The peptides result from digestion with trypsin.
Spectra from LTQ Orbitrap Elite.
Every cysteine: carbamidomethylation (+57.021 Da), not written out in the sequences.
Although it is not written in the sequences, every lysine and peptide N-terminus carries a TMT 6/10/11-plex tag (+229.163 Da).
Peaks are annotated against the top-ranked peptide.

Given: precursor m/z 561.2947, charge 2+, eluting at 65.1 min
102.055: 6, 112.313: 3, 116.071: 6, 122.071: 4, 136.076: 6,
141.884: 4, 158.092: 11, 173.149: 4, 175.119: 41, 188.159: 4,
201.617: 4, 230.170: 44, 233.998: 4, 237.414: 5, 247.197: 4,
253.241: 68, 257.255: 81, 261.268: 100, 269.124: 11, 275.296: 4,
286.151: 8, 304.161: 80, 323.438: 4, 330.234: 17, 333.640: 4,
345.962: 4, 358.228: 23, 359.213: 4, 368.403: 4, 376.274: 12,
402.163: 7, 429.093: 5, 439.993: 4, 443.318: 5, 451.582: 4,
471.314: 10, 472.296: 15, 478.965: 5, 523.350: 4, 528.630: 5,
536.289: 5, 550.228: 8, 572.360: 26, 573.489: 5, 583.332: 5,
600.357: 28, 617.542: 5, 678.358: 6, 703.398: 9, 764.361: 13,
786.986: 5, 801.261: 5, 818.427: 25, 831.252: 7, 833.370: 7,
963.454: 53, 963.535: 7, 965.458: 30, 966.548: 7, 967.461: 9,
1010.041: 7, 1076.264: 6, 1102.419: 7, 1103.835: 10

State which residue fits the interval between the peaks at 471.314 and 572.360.
Spacing 101.046 -> threonine (T), residue mass 101.048.

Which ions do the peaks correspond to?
{"102.055": "Imm-E", "158.092": "y1-NH3", "175.119": "y1", "230.170": "intact tag", "286.151": "y2-H2O", "304.161": "y2", "330.234": "a1", "358.228": "b1", "402.163": "y3-NH3", "443.318": "a2", "471.314": "b2", "550.228": "y4", "572.360": "b3", "703.398": "b4", "764.361": "y6", "818.427": "b5"}

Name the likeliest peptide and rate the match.
QLTMDER
Certainty: fairly confident
Runners-up: none